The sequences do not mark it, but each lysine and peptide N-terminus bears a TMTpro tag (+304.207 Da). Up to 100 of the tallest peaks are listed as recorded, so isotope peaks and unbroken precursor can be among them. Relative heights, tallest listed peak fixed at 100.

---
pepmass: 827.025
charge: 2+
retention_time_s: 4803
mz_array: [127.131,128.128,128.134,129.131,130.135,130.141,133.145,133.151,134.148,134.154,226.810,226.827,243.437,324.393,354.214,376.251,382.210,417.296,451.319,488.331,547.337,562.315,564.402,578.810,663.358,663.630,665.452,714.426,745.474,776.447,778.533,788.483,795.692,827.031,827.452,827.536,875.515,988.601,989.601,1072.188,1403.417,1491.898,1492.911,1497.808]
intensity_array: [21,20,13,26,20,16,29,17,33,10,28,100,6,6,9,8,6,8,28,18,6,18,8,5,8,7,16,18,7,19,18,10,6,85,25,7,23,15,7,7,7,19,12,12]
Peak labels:
451.319: y1
564.402: y2
665.452: y3
778.533: y4
376.251: b1
562.315: b3
663.358: b4
776.447: b5
875.515: b6
988.601: b7
127.131: tag reporter
128.128: tag reporter
128.134: tag reporter
129.131: tag reporter
130.135: tag reporter
130.141: tag reporter
133.145: tag reporter
133.151: tag reporter
134.148: tag reporter
134.154: tag reporter
989.601: b7 isotope
Sequence: AADTLVITLK (prob. 99%)
Formula: C63[13C]14H135N13[15N]4O21
Intensity explained: 47%
Backbone bonds with an ion: 8 of 9
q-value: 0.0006
Source protein: RDD domain-containing protein (Bd1242, Q6MNK7)
Precursor neutral mass: 1652.035 Da
Order not shown by the fragments: A2-D3

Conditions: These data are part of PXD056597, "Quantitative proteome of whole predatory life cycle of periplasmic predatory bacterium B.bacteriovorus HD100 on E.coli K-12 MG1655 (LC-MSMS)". The sample was obtained from Bdellovibrio bacteriovorus HD100. Recorded for this sample: strain: HD100 and K-12 MG1655; material: cell pellet; genotype: wild type; medium: Ca/HEPES buffer. Proteins were subjected to digestion with trypsin. Mass spectrometer used: Orbitrap Fusion Lumos.